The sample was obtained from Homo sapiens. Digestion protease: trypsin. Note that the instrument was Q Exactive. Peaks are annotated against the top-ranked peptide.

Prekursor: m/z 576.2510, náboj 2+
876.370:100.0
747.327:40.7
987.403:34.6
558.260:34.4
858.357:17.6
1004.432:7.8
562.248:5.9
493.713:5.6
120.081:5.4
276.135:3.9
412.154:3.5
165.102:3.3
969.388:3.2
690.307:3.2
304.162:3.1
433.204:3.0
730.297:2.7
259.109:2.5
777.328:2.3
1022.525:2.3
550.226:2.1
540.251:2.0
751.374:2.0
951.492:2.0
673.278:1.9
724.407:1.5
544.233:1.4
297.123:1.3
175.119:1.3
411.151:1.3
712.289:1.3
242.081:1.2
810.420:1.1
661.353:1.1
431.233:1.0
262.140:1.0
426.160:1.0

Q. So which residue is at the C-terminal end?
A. Arginine (R).

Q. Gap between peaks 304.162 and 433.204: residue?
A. The spacing comes out at 129.042. That corresponds to glutamate (E), residue mass 129.043.

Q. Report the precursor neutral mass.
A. Using (m/z − 1.00728) × 2, the mass is 1150.487 Da.

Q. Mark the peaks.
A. y1 +R (175.119) | y2 +E (304.162) | y3 +E (433.204) | y4 +E (562.248) | y5 +Q (690.307) | y6 +G (747.327) | y7 +E (876.370) | y8 +Q (1004.432) | b2 +FQ (276.135) | y4-H2O (544.233) | y5-NH3 (673.278) | y6-NH3 (730.297) | y7-H2O (858.357) | y8-NH3 (987.403) | y8-H2O++ (493.713) | b2-NH3 (259.109) | imm F (120.081)

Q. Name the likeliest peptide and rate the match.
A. FQEGQEEER
P(correct): 0.99
Other possibilities: n/a